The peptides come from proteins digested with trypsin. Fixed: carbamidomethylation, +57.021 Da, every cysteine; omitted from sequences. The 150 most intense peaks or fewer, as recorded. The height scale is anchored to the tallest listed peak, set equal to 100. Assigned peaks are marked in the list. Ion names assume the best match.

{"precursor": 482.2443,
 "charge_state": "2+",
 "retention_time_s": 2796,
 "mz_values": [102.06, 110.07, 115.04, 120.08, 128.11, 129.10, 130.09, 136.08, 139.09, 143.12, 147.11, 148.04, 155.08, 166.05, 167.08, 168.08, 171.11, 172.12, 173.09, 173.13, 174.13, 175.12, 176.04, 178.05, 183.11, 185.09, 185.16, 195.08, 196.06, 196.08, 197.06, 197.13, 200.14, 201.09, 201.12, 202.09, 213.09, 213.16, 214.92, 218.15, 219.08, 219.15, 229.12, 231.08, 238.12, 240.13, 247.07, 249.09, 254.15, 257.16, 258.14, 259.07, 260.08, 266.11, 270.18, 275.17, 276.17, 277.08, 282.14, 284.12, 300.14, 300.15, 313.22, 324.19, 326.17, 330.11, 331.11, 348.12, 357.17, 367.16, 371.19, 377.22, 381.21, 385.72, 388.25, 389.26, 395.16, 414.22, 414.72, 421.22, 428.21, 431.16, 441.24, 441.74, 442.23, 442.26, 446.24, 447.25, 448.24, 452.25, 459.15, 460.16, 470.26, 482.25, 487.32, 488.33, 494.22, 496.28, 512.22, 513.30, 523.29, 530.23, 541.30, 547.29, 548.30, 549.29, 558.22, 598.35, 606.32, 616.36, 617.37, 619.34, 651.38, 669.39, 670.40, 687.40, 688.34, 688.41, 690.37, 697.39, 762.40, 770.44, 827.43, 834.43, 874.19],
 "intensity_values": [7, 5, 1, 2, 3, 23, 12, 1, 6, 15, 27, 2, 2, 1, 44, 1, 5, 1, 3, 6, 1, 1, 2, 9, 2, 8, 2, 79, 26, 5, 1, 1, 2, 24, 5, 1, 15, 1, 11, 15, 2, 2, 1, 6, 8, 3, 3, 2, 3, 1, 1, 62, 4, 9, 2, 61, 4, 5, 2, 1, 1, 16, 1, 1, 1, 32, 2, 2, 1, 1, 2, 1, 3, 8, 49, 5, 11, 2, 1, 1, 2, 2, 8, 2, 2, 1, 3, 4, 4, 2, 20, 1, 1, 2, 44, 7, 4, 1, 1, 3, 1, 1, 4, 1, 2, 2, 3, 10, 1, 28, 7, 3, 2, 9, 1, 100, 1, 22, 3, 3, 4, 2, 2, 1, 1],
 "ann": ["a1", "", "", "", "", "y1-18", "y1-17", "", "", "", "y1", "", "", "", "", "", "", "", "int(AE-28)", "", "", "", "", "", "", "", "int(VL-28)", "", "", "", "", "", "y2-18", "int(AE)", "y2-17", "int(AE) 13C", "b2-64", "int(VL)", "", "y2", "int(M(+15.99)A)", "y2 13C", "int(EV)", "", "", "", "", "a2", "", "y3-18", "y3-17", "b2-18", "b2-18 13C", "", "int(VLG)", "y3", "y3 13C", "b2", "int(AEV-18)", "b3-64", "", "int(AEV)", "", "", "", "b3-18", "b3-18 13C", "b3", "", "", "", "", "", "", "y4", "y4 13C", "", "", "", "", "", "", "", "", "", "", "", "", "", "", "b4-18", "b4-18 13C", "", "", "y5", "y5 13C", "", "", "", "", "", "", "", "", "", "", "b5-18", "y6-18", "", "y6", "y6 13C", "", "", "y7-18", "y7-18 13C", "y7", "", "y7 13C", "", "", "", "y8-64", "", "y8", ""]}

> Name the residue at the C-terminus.
K (lysine).

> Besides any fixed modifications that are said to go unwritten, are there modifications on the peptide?
Yes. Modification(s): oxidation on M2.

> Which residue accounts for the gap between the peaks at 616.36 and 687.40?
The match is alanine (A): gap 71.04, residue mass 71.04.

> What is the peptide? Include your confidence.
EM(+15.99)AEVLGAK
Posterior probability: 99%
Likely interfering peptide: GLM(+15.99)TTVHAATATQK, 3+, precursor 482.59. Ions: 171.11 is b2, 548.30 is y5, 619.34 is y6, 690.37 is y7, 827.43 is y8